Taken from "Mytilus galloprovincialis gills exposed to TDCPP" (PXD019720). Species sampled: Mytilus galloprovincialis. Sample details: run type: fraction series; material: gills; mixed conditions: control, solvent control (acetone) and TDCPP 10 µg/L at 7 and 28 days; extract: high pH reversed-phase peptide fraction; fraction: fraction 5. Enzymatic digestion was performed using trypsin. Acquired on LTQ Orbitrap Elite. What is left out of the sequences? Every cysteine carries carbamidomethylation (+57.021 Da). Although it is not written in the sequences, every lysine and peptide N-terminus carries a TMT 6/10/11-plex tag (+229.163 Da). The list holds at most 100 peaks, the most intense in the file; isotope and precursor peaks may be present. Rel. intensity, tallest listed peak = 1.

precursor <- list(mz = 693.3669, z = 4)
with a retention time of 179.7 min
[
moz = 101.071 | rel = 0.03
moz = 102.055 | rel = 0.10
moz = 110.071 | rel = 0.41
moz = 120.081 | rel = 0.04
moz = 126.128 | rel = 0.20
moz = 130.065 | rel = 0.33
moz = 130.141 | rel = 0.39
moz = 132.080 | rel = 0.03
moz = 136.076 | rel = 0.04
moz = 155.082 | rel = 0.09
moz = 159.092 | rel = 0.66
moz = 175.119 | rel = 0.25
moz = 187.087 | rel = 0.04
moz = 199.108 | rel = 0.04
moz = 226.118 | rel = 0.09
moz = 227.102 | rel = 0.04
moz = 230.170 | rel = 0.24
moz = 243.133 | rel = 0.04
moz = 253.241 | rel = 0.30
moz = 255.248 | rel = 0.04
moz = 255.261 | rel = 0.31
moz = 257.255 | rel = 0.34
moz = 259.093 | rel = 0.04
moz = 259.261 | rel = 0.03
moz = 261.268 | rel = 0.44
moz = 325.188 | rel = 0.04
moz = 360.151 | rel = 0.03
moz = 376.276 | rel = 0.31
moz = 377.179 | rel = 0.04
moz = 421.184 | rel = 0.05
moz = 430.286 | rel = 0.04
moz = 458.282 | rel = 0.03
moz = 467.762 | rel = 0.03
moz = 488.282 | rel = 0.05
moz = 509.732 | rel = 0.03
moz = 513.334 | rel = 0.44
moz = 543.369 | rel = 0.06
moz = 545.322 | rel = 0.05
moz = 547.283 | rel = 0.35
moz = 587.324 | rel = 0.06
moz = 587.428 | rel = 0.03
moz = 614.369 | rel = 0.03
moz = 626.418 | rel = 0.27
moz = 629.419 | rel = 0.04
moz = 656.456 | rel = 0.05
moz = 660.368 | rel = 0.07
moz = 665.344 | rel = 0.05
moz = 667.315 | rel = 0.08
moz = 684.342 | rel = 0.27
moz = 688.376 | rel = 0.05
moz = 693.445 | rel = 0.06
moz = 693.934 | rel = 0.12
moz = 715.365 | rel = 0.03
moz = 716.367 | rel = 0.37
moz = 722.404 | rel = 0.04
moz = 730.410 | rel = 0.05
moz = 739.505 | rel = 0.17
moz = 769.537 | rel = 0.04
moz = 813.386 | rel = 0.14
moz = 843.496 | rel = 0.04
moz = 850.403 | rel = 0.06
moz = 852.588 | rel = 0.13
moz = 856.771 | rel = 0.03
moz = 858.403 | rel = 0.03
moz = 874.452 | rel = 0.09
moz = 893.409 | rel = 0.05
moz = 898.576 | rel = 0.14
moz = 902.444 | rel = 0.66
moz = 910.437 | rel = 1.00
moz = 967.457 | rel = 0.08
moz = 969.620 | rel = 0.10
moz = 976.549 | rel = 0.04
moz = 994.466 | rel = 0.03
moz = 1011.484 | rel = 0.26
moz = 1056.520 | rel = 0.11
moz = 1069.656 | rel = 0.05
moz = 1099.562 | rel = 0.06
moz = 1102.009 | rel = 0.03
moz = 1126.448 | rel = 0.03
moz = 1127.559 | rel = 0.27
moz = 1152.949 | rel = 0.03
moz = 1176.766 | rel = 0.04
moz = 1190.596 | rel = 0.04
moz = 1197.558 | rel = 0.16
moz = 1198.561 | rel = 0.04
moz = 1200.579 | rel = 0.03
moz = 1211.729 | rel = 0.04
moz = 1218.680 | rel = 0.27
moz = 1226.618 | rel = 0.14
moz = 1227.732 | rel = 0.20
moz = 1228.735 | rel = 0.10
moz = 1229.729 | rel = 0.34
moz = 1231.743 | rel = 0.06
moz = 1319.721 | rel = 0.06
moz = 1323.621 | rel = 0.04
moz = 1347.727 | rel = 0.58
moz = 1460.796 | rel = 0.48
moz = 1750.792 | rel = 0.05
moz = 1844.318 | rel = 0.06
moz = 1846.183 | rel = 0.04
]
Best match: KMEELEELIWTPEHGLSDR
Conf.: 0.99
Modifications: only the fixed ones; Theoretical neutral mass: 2769.4413 Da; Share of listed intensity explained: 44%; Backbone bonds with an ion: 14 of 18; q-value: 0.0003; Protein: Metastasis-associated protein MTA (MGAL_10B092860, A0A8B6DSR0); Position in protein: 174-192; Order not shown by the fragments: M2-E4, G15-L16, S17-D18
Ion assignments: 910.437 = y8+ | 159.092 = imm. W | 1347.727 = b7+ | 1460.796 = b8+ | 110.071 = imm. H | 130.141 = reporter | 547.283 = y5+ | 684.342 = y6+ | 1218.680 = b6+ | 1011.484 = y9+ | 175.119 = y1+ | 230.170 = intact tag | 126.128 = reporter | 1197.558 = y10+ | 813.386 = y7+ | 102.055 = imm. E | 667.315 = y6-NH3+ | 1319.721 = a7+ | 893.409 = y8-NH3+ | 545.322 = b5++ | 421.184 = int PEHG | 976.549 = b4+ | 377.179 = y3+ | 1198.561 = y10+ isotope | 994.466 = y9-NH3+ | 587.428 = b1+ | 360.151 = y3-NH3+